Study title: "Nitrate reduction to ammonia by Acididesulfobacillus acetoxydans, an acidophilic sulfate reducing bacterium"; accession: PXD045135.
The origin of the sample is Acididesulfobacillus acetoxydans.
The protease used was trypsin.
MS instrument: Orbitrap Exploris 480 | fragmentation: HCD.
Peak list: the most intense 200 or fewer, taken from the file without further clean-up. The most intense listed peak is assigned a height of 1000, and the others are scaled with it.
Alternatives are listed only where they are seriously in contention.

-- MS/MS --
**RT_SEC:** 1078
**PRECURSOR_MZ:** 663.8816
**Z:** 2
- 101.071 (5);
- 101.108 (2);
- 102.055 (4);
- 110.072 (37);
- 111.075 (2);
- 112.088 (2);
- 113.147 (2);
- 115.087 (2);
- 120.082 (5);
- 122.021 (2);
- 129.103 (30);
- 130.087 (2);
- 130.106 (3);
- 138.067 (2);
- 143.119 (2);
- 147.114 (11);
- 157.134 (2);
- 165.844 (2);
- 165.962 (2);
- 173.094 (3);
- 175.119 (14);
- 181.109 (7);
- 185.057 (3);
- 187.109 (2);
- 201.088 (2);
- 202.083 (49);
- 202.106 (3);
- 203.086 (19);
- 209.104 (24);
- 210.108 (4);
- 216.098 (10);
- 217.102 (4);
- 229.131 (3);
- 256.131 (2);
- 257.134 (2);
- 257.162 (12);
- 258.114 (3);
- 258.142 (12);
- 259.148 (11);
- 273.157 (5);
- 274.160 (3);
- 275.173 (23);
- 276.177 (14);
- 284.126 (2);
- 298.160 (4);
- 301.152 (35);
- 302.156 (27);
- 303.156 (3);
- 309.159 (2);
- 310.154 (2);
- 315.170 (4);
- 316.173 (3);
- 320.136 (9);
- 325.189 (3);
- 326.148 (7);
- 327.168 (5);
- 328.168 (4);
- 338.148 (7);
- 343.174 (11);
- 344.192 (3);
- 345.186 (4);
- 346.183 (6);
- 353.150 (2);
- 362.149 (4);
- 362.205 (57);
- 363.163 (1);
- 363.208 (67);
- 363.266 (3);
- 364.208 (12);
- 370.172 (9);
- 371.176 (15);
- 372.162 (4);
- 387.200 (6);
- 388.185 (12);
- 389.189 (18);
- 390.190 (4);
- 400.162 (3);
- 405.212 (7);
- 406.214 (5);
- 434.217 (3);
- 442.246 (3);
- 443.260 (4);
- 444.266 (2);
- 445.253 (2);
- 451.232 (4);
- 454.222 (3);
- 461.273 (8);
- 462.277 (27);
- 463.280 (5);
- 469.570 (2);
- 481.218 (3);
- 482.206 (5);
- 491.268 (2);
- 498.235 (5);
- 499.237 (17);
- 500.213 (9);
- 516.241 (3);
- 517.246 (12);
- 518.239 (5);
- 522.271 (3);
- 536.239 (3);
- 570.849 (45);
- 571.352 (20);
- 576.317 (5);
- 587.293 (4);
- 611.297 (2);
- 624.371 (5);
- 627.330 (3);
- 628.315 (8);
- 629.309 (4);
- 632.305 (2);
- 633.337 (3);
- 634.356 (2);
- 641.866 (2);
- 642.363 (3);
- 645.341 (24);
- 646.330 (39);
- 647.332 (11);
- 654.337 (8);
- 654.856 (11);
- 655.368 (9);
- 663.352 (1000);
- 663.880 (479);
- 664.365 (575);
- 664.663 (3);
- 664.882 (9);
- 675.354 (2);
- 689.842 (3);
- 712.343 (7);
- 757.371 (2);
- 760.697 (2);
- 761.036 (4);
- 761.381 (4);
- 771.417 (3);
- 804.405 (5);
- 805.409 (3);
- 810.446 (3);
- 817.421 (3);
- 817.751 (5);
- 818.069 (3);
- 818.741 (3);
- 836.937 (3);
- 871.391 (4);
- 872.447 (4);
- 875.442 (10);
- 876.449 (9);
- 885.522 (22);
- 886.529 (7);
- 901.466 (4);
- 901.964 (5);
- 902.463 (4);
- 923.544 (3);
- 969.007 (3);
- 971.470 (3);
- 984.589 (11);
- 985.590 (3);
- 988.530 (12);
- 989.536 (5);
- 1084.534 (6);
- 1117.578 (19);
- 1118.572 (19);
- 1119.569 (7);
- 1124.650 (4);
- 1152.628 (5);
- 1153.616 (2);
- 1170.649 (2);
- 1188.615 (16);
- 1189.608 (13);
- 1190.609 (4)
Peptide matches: {"ADRVPSLALGTAR": "99%"}
Chemical formula: C56H99N19O18
Calculated monoisotopic mass: 1325.7415 Da
Matched intensity: 20%
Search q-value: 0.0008
Protein: Penicillin-binding protein 1A (DEACI_2858, A0A8S0Y3L3)
Residues: 485-497
Species: Acididesulfobacillus acetoxydans
Precursor neutral mass: 1325.749 Da
Residues whose order the peaks leave open: A1-D2, P5-A8, G10-A12
Fragment matches:
immonium R-NH3 112.088
y1 175.119
y2-NH3 229.131
b3-NH3 326.148
b3 343.174
y4-NH3 387.200
b4 442.246
y9^2 443.260
b9^2 462.277
b5-NH3 522.271
y11^2 570.849
y11^2 M+1 571.352
precursor-NH3^2 655.368
precursor^2 663.880
b8 810.446
y9 885.522
y9 M+1 886.529
b9 923.544
y10 984.589
y10 M+1 985.590
a12 1124.650
b12 1152.628
Another precursor seems to contribute: HAELAEQLGMAR, charge 2, m/z 663.34; its peaks: b2 209.104, b3 338.148, y4 434.217, b4 451.232, y7 804.405, y8 875.442, y9 988.530, y10 1117.578, y11 1188.615